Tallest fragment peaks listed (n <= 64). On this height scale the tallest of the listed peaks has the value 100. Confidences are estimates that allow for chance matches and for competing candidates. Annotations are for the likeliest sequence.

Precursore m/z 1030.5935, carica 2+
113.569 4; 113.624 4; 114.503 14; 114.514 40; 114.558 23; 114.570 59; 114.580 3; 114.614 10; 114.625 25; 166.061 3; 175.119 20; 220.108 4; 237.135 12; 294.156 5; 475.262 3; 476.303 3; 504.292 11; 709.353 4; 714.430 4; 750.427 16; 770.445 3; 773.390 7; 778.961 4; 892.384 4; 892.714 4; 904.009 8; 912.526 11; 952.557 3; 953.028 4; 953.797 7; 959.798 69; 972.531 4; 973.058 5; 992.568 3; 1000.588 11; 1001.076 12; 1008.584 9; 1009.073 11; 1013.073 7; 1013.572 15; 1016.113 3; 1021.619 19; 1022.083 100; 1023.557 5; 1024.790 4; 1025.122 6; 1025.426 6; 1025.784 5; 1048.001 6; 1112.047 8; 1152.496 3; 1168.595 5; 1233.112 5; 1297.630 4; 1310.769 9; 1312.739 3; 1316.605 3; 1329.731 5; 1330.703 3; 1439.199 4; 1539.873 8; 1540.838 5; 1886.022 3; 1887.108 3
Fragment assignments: p-NH3++ 1022.08 | y1+ 175.12 | y6+ 750.43 | b2+ 237.14 | b5+ 504.29 | b9+ 912.53 | b12+ 1310.77 | y16-NH3++ 904.01 | y13-NH3+ 1539.87 | b3+ 294.16 | y11-NH3+ 1329.73 | b7+ 714.43 | y13-NH3++ 770.45 | y4+ 475.26
Best match: VHGPIPLPTRIEKFSVNR, 99%
Mods: none
Elemental formula: C94H154N28O24
Precursor mass error: +1.6 ppm
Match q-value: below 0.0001
From protein: Small ribosomal subunit protein uS10 (rpsJ, B2UMU1)
Measured neutral mass: 2059.172 Da
Residues whose order the peaks leave open: V1-H2, P4-I5, P6-L7, P8-T9, R10-E12, K13-F14, S15-N17

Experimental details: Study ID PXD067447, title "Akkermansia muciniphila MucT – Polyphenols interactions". Organism of origin: Akkermansia muciniphila ATCC BAA-835. Sample details: strain: MucT (ATCC BAA-835); material: cells; medium: basal medium; treatment: vehicle control; time: 21 h. Digestion enzyme: trypsin. MS instrument: Orbitrap Exploris 480 | fragmentation: HCD.